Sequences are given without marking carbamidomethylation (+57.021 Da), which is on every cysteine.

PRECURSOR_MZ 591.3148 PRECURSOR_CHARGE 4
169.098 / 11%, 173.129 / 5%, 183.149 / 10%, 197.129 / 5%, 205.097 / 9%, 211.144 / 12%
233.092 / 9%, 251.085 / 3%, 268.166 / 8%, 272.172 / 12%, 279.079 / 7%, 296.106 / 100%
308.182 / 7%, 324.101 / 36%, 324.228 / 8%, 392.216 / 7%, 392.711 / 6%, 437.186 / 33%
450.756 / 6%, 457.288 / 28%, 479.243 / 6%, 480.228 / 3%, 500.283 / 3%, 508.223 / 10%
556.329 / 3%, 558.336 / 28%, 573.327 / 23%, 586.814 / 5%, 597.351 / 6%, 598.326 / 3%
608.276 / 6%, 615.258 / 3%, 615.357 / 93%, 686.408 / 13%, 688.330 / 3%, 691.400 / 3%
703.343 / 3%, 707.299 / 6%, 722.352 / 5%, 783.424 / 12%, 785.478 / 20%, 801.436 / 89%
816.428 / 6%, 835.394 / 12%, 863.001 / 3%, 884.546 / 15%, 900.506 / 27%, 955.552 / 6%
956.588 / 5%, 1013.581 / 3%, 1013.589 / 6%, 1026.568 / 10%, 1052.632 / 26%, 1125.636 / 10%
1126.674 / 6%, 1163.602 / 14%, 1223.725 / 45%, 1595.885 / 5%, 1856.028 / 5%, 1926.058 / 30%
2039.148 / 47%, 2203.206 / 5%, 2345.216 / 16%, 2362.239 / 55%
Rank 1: CYLAMKEDKPLIVWGTGKPR
How sure: confident
Modified residues: only the fixed ones | Molecular formula: C107H172N28O28S2 | Calculated mass: 2361.2337 Da | Precursor mass error: -1.5 ppm | Backbone bonds with an ion: 13 of 19 | Source protein: GDP-L-fucose synthase (NEMVEDRAFT_v1g124032, A7SMS4) | Location: 205-224 | Protein's organism: Nematostella vectensis | Measured neutral mass: 2361.230 Da | Order not fixed by the main ion series: C1-Y2, M5-K6, E7-K9, G17-K18, P19-R20
Ions assigned: int(PL-CO) (183.149); int(PL) (211.144); y2 (272.172); a2 (296.106); y6++ (308.182); b2 (324.101); int(PLI) (324.228); y7-H2O++ (392.216); y7-NH3++ (392.711); b3 (437.186); y8++ (450.756); y4 (457.288); a4 (480.228); b4 (508.223); y5 (558.336); p-H2O++++ (586.814); y6-H2O (597.351); y6-NH3 (598.326); y6 (615.357); y7-H2O (783.424); y7 (801.436); y8 (900.506); y9 (1013.589); y10 (1126.674); y11 (1223.725); y14 (1595.885); y17 (1926.058); y18 (2039.148); p (2362.239)

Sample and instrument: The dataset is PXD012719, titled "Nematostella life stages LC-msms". Derived from Nematostella vectensis. Proteins were subjected to digestion with trypsin. Mass spectrometer used: Q Exactive. Processing: isotope clusters collapsed and converted to charge 1; other peaks left as measured.